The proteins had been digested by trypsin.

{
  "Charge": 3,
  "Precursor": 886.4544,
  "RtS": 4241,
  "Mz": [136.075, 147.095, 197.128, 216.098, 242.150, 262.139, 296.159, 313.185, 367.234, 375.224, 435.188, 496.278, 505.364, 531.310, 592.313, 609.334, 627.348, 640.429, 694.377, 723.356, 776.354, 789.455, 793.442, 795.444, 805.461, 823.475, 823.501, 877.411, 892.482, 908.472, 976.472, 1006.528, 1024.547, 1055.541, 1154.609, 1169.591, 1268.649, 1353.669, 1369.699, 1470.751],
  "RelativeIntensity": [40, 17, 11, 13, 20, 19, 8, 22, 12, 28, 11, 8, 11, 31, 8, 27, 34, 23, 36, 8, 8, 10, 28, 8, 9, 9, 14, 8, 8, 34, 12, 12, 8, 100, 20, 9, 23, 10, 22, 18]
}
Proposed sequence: QLAVTNPVSNYTTNVFDVYGVIDK [99%]
Molecular formula: C120H185N29O39; Calculated monoisotopic mass: 2656.3384 Da; Mass error: +1.1 ppm; Explained intensity: 81%; Order not fixed by the main ion series: Q1-L2, V4-N6, P7-V8, S9-N10, G20-V21, D23-K24
Labelled peaks: 262.139 is y(2); 375.224 is y(3); 531.310 is y(5); 694.377 is y(6); 793.442 is y(7); 908.472 is y(8); 1055.541 is y(9); 1154.609 is y(10); 1268.649 is y(11); 1369.699 is y(12); 1470.751 is y(13); 242.150 is b(2); 313.185 is b(3); 627.348 is b(6); 823.475 is b(8); 1024.547 is b(10); 296.159 is b(3)-NH3; 496.278 is b(5)-NH3; 609.334 is b(6)-H2O; 805.461 is b(8)-H2O; 892.482 is b(9)-H2O; 1006.528 is b(10)-H2O; 1169.591 is b(11)-H2O; 197.128 is internal PV; 216.098 is internal TN; 435.188 is internal DVYG; 136.075 is imm Y